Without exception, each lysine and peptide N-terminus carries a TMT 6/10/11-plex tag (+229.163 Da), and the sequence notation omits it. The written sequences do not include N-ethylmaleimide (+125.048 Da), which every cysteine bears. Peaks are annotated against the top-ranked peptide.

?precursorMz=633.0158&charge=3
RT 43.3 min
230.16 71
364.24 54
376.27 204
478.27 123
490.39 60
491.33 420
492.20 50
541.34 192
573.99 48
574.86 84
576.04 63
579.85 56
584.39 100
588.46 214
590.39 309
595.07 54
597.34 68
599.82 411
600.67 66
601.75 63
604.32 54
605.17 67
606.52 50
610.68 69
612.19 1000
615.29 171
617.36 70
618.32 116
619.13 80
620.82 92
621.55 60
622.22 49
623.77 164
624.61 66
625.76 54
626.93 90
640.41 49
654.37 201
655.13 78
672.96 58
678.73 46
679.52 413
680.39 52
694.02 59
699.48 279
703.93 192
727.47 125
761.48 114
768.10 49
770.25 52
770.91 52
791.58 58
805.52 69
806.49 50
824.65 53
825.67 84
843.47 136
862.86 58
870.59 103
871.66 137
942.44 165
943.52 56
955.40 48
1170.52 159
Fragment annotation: 376.27 (y1) | 491.33 (y2) | 590.39 (y3) | 727.47 (y4) | 364.24 (y4^2) | 955.40 (y5) | 478.27 (y5^2) | 599.82 (y8^2) | 584.39 (b3) | 699.48 (b4) | 843.47 (b6) | 942.44 (b7) | 1170.52 (b8) | 654.37 (b9^2) | 703.93 (b10^2) | 761.48 (b11^2 or y11-H2O^2) | 626.93 (precursor-H2O^3) | 492.20 (y2 M+1) | 943.52 (b7 M+1)
Best hit: QLLDSGVCHVDK (confidence 99%)
Mods: only the fixed ones | Theoretical neutral mass: 1896.0181 Da | Precursor mass error: +3.9 ppm | Explained intensity: 41% | Backbone bonds with an ion: 8 of 11 | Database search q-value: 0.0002 | Protein match: KN motif and ankyrin repeat domain-containing protein 2 (Kank2, Q8BX02) | Location: 677-688 | Organism: Mus musculus | Residues whose order the peaks leave open: Q1-L3, S5-G6

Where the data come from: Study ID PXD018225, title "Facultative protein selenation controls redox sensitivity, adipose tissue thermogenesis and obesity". Origin (species): Mus musculus. Proteolytic enzyme: trypsin. Measured on LTQ Orbitrap Velos (CID). Fragments were measured at unit resolution, so match them within 0.5 m/z.